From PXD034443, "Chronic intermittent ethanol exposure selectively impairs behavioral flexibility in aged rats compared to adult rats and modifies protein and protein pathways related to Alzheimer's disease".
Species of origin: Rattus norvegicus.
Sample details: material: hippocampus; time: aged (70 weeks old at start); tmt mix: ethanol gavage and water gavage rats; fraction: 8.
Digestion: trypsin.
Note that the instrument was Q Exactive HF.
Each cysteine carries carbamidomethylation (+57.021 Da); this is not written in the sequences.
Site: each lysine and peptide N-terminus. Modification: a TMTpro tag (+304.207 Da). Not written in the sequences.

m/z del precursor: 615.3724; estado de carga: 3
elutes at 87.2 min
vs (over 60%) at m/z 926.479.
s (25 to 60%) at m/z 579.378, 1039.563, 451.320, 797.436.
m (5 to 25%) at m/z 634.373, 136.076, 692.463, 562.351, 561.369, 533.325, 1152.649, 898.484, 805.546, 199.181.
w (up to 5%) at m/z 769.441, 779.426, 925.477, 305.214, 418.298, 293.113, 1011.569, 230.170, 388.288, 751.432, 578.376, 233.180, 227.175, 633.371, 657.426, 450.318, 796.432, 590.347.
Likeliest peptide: LDTYEILIQK, 99%
Mods: only the fixed ones
Molecular formula: C73[13C]14H144N14[15N]4O24
Monoisotopic mass: 1843.0952 Da
Error: +0.1 ppm
Bonds covered: 9 of 9
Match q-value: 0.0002
Observed mass: 1843.095 Da
Residues whose order the peaks leave open: none
Identified fragments: 136.08 (imm Y); 199.18 (int IL-CO); 227.18 (int IL); 293.11 (int YE); 305.21 (intact tag); 418.30 (b1); 451.32 (y1); 533.33 (b2); 561.37 (y2-H2O); 562.35 (y2-NH3); 579.38 (y2); 634.37 (b3); 692.46 (y3); 769.44 (a4); 779.43 (b4-H2O); 797.44 (b4); 805.55 (y4); 898.48 (a5); 926.48 (b5); 1011.57 (a6); 1039.56 (b6); 1152.65 (b7)